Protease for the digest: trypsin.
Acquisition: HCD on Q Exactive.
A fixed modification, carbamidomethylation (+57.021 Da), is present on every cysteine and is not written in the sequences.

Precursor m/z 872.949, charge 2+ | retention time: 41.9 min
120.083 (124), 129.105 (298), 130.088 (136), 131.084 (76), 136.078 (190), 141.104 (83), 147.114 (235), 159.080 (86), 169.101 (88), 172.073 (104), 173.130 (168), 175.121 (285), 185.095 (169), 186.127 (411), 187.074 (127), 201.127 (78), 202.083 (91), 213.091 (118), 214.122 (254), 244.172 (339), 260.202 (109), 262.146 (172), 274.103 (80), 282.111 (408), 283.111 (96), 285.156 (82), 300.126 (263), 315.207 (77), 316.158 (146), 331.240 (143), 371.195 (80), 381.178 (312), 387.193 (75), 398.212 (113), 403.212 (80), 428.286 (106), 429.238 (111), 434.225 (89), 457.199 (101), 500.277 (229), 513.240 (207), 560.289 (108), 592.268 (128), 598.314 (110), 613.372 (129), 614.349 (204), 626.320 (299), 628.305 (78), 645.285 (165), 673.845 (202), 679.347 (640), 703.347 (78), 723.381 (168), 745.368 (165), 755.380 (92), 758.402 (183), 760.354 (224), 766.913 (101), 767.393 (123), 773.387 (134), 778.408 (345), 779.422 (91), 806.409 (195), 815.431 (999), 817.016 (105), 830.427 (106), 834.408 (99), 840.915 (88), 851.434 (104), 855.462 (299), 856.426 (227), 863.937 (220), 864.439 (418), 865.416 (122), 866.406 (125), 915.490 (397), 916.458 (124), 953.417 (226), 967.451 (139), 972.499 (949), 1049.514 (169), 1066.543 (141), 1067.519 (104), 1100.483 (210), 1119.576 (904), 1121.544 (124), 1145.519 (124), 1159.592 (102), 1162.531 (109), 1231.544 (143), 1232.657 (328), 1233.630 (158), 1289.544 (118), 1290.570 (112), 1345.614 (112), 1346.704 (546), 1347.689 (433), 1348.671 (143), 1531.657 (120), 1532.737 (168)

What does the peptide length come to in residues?
17 amino acid residues.

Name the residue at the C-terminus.
R = arginine.

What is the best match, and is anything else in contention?
DPSVNLFGHVGSTTASR (0.99)

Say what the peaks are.
175.121 -> y1, 679.347 -> y7, 778.408 -> y8, 915.490 -> y9, 972.499 -> y10, 1119.576 -> y11, 560.289 -> y11^2, 1232.657 -> y12, 1346.704 -> y13, 673.845 -> y13^2, 723.381 -> y14^2, 766.913 -> y15^2, 815.431 -> y16^2, 213.091 -> b2, 300.126 -> b3, 513.240 -> b5, 626.320 -> b6, 773.387 -> b7, 830.427 -> b8, 967.451 -> b9, 1066.543 -> b10, 316.158 -> y3-17, 758.402 -> y15-17^2, 806.409 -> y16-18^2, 282.111 -> b3-18, 381.178 -> b4-18, 755.380 -> b7-18, 1049.514 -> b10-17, 185.095 -> a2, 863.937 -> precursor-18^2, 864.439 -> precursor-17^2, 131.084 -> internal-AS-28, 159.080 -> internal-AS, 186.127 -> internal-VN-28, 214.122 -> internal-VN, 120.083 -> immonium F

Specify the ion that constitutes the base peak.
m/z 815.431 is assigned as y16^2, that is, the last 16 residues (PSVNLFGHVGSTTASR), charge 2+.